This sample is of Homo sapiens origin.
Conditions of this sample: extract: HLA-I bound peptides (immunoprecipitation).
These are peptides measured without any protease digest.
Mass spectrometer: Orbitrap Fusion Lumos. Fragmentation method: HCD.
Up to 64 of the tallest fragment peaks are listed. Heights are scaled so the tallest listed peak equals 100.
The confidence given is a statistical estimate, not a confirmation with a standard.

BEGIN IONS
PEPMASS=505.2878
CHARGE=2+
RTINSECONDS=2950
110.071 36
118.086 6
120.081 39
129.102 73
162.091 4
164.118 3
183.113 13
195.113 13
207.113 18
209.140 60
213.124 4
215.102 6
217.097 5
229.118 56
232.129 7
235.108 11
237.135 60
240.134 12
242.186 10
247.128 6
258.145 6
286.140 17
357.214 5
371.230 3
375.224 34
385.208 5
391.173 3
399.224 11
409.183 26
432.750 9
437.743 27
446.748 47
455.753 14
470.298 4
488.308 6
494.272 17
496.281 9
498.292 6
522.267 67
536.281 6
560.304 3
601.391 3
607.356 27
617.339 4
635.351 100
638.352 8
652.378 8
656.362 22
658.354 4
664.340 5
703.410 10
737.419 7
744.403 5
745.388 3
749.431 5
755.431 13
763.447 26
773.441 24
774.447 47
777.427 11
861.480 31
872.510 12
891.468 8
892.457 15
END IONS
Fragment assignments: 110.071 [immonium H], 118.086 [y1], 209.140 [a2], 229.118 [y2-H2O], 237.135 [b2], 240.134 [internal KE-H2O], 242.186 [internal IK], 247.128 [y2], 258.145 [internal KE], 286.140 [internal GDI], 357.214 [y3-H2O], 371.230 [internal IKE], 375.224 [y3], 385.208 [internal VGDI], 391.173 [b4-H2O], 399.224 [internal GDII], 409.183 [b4], 437.743 [b8-H2O^2+], 446.748 [b8^2+], 470.298 [y4-H2O], 488.308 [y4], 494.272 [a5], 496.281 [p-H2O^2+], 522.267 [b5], 601.391 [y5], 607.356 [a6], 617.339 [b6-H2O], 635.351 [b6], 755.431 [y7-H2O], 763.447 [b7], 773.441 [y7], 872.510 [y8]
Proposed peptides:
* HVGDIIKEV - almost certain
Molecular formula: C45H76N12O14 | Bonds covered: 7 of 8 | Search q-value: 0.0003 | Measured neutral mass: 1008.561 Da | Residues whose order the peaks leave open: G3-D4